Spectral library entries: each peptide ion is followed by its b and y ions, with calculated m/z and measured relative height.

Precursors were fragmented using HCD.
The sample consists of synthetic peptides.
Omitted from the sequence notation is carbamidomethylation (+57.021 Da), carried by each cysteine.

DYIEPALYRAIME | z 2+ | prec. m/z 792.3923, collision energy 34
1063.56 | 100 "y9"
279.10 | 79 "b2"
279.10 | 79 "y2"
1192.60 | 21 "b10"
1192.60 | 21 "y10"
392.18 | 17 "b3"
392.18 | 17 "y3"
148.06 | 12 "y1"
782.39 | 12 "y6"
895.47 | 10 "y7"
966.51 | 9 "y8"
532.28 | 8 "y9^2"
619.32 | 5 "y5"
1305.68 | 5 "b11"
1305.69 | 5 "y11"
521.22 | 3 "b4"
1121.56 | 1 "b9"

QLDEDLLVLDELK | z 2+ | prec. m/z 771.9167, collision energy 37
617.35 | 100 "y5"
716.42 | 71 "y6"
260.20 | 71 "y2"
504.27 | 69 "y4"
147.11 | 55 "y1"
829.50 | 49 "y7"
389.24 | 34 "y3"
242.15 | 20 "b2"
942.59 | 20 "y8"
1301.68 | 17 "y11"
1057.61 | 15 "y9"
357.18 | 11 "b3"
1186.66 | 6 "y10"
601.25 | 4 "b5"
714.33 | 4 "b6"
1414.77 | 2 "y12"
827.41 | 2 "b7"

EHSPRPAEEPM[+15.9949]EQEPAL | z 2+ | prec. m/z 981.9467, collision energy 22
832.35 | 100 "b14^2"
300.19 | 70 "y3"
916.40 | 45 "b16^2"
1663.70 | 41 "b14"
267.11 | 22 "b2"
848.90 | 20 "y15^2"
1033.47 | 19 "b9"
1696.78 | 14 "y15"
930.42 | 14 "y8"
429.23 | 11 "y4"
1534.66 | 11 "b13"
354.14 | 11 "b3"
767.83 | 8 "b13^2"

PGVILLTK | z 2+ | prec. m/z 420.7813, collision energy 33
743.50 | 100 "y7"
155.08 | 68 "b2"
248.16 | 58 "y2"
254.15 | 55 "b3"
147.11 | 43 "y1"
480.32 | 40 "b5"
367.23 | 39 "b4"
587.41 | 36 "y5"
361.24 | 34 "y3"
474.33 | 32 "y4"
686.48 | 24 "y6"
593.40 | 6 "b6"

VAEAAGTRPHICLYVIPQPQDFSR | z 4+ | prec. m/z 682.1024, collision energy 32
749.36 | 100 "y6"
770.39 | 79 "b14^2"
819.92 | 55 "b15^2"
688.86 | 48 "b13^2"
756.40 | 28 "b8"
375.18 | 28 "y6^2"
632.32 | 24 "b12^2"
974.47 | 22 "y8"
409.22 | 13 "y3"
876.47 | 13 "b16^2"
487.74 | 12 "y8^2"
524.25 | 9 "y4"
652.30 | 8 "y5"
175.12 | 6 "y1"
171.11 | 6 "b2"
1103.60 | 4 "b11"
990.51 | 3 "b10"
552.30 | 3 "b11^2"
300.16 | 3 "b3"
371.19 | 2 "b4"
262.15 | 2 "y2"
495.76 | 2 "b10^2"
442.23 | 1 "b5"
593.81 | 1 "y10^2"
459.57 | 1 "b13^3"
499.25 | 1 "b6"
513.93 | 1 "b14^3"

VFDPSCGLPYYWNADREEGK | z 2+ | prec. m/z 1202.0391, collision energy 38
1527.69 | 100 "y12"
618.32 | 69 "y5"
1104.51 | 45 "y9"
1267.57 | 32 "y10"
918.43 | 31 "y8"
362.17 | 24 "b3"
764.35 | 16 "y12^2"
804.38 | 15 "y7"
247.14 | 14 "b2"
733.35 | 13 "y6"
204.13 | 10 "y2"
876.39 | 10 "b8"
763.31 | 9 "b7"
1021.46 | 8 "y17^2"
1430.63 | 5 "y11"
1697.79 | 4 "y14"
333.18 | 3 "y3"
462.22 | 3 "y4"
147.11 | 2 "y1"

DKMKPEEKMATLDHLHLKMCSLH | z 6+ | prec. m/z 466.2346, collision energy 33
156.08 | 100 "y1"
342.51 | 18 "y8^3"
513.25 | 16 "y8^2"
425.89 | 14 "y10^3"
244.13 | 13 "b2"
444.73 | 12 "y7^2"
501.92 | 9 "y12^3"
535.61 | 9 "y13^3"
375.17 | 9 "b3"
380.20 | 9 "y9^3"
647.26 | 8 "y5"
516.22 | 8 "y4"
464.23 | 8 "y11^3"
695.84 | 8 "y11^2"
269.16 | 7 "y2"
388.18 | 7 "y6^2"
356.19 | 6 "y3"
559.29 | 6 "y14^3"
638.33 | 5 "y10^2"
569.80 | 5 "y9^2"
775.36 | 5 "y6"
493.75 | 5 "b8^2"
752.38 | 4 "y12^2"
503.26 | 4 "b4"
888.44 | 3 "y7"
759.37 | 3 "b13^2"
373.18 | 2 "b9^3"
324.14 | 2 "y5^2"
802.91 | 2 "y13^2"
552.27 | 2 "b14^3"
396.86 | 2 "b10^3"
858.40 | 2 "b7"
468.24 | 2 "b12^3"
506.58 | 2 "b13^3"
701.86 | 2 "b12^2"
1025.50 | 1 "y8"
838.42 | 1 "y14^2"
300.66 | 1 "b5^2"
365.18 | 1 "b6^2"
329.50 | 1 "b8^3"
594.79 | 1 "b10^2"
429.70 | 1 "b7^2"
258.62 | 1 "y4^2"
602.97 | 1 "y15^3"
764.04 | 1 "y19^3"
903.94 | 1 "y15^2"
645.32 | 1 "b11^2"
645.66 | 1 "y16^3"

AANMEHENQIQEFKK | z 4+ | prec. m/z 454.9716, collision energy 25
558.93 | 100 "y13^3"
582.61 | 57 "y14^3"
679.38 | 44 "y5"
143.08 | 32 "b2"
551.32 | 22 "y4"
715.36 | 22 "y11^2"
520.92 | 18 "y12^3"
780.88 | 18 "y12^2"
650.84 | 16 "y10^2"
792.46 | 10 "y6"
422.28 | 9 "y3"
513.21 | 9 "b9^2"
434.23 | 8 "y10^3"
147.11 | 7 "y1"
477.24 | 5 "y11^3"
582.31 | 5 "y9^2"
340.19 | 5 "y5^2"
396.73 | 5 "y6^2"
257.12 | 4 "b3"
275.21 | 3 "y2"
837.90 | 3 "y13^2"
517.79 | 3 "y8^2"
1025.41 | 2 "b9"
897.35 | 2 "b8"
449.18 | 1 "b8^2"
211.64 | 1 "y3^2"
557.59 | 1 "b14^3"
460.76 | 1 "y7^2"
1163.61 | 1 "y9"

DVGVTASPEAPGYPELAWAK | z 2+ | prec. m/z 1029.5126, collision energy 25
1428.72 | 100 "y13"
1131.58 | 84 "y10"
630.31 | 54 "b7"
1515.75 | 42 "y14"
814.45 | 34 "y7"
272.12 | 32 "b3"
371.19 | 28 "b4"
543.28 | 23 "b6"
714.86 | 21 "y13^2"
1586.78 | 20 "y15"
927.44 | 19 "b10"
404.23 | 15 "y3"
218.15 | 11 "y2"

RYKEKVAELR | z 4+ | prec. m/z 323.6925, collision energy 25
288.20 | 100 "y2"
417.25 | 56 "y3"
488.28 | 45 "y4"
320.17 | 45 "b2"
175.12 | 27 "y1"
587.35 | 27 "y5"
353.21 | 26 "b5^2"
438.26 | 21 "b7^2"
502.78 | 13 "b8^2"
402.74 | 12 "b6^2"
448.27 | 11 "b3"
422.75 | 10 "y7^2"
358.23 | 8 "y6^2"
292.51 | 7 "b7^3"
577.31 | 6 "b4"
335.52 | 5 "b8^3"
289.16 | 5 "b4^2"
244.65 | 3 "y4^2"
268.83 | 3 "b6^3"
705.40 | 3 "b5"
486.80 | 3 "y8^2"
224.64 | 3 "b3^2"
324.87 | 2 "y8^3"
144.61 | 2 "y2^2"
373.22 | 2 "b9^3"
715.45 | 1 "y6"

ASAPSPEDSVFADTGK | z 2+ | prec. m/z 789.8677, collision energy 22
675.31 | 100 "y13^2"
710.83 | 29 "y14^2"
1165.54 | 13 "y11"
583.27 | 9 "y11^2"
1349.62 | 7 "y13"
414.20 | 4 "b5"
638.31 | 3 "y6"
1252.57 | 3 "y12"
305.18 | 2 "y3"
420.21 | 2 "y4"
491.25 | 2 "y5"
824.41 | 2 "y8"
754.35 | 1 "y15^2"
939.44 | 1 "y9"
230.11 | 1 "b3"
327.17 | 1 "b4"
626.79 | 1 "y12^2"
941.42 | 1 "b10"
204.13 | 1 "y2"
755.32 | 1 "b8"
1274.55 | 1 "b13"
640.29 | 1 "b7"
1159.53 | 1 "b12"
737.38 | 1 "y7"
1068.48 | 1 "y10"
1088.49 | 1 "b11"
159.08 | 1 "b2"
1375.60 | 1 "b14"
1420.66 | 1 "y14"
842.35 | 1 "b9"
147.11 | 1 "y1"
511.25 | 1 "b6"

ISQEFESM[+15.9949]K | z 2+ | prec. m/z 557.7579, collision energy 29
1001.42 | 100 "y8"
786.33 | 68 "y6"
657.29 | 56 "y5"
381.18 | 41 "y3"
914.39 | 39 "y7"
201.12 | 32 "b2"
510.22 | 26 "y4"
501.22 | 12 "y8^2"
457.70 | 12 "y7^2"
294.15 | 9 "y2"
458.22 | 9 "b4"
147.11 | 8 "y1"
329.15 | 6 "y5^2"
329.18 | 3 "b3"

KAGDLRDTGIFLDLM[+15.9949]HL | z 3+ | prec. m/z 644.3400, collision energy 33
269.16 | 100 "y2"
644.36 | 34 "b12^2"
701.87 | 33 "b13^2"
514.28 | 16 "b10^2"
587.81 | 15 "b11^2"
416.20 | 12 "y3"
132.10 | 11 "y1"
758.41 | 11 "b14^2"
780.42 | 11 "y13^2"
372.19 | 11 "b4"
901.96 | 9 "y16^2"
529.28 | 9 "y4"
588.31 | 9 "y10^2"
200.14 | 7 "b2"
866.44 | 6 "y15^2"
757.39 | 6 "y6"
457.74 | 6 "b9^2"
1027.55 | 6 "b10"
378.70 | 4 "b7^2"
831.93 | 4 "b15^2"
904.46 | 4 "y7"
914.47 | 3 "b9"
379.20 | 3 "y6^2"
452.73 | 2 "y7^2"
243.14 | 2 "b5^2"
900.46 | 2 "b16^2"
756.40 | 2 "b7"
257.16 | 1 "b3"
857.45 | 1 "b8"
723.87 | 1 "y12^2"
1174.62 | 1 "b11"
321.19 | 1 "b6^2"
837.93 | 1 "y14^2"
429.23 | 1 "b8^2"

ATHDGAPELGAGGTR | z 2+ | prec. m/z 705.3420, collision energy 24
619.30 | 100 "y13^2"
857.45 | 93 "y9"
553.24 | 68 "b6"
1100.53 | 33 "y12"
985.51 | 33 "y11"
425.18 | 24 "b4"
310.15 | 21 "b3"
482.20 | 9 "b5"
518.27 | 8 "y6"
669.82 | 8 "y14^2"
928.48 | 8 "y10"
631.35 | 5 "y7"
892.42 | 4 "b9"
390.21 | 4 "y4"
779.33 | 4 "b8"
650.29 | 3 "b7"
760.39 | 3 "y8"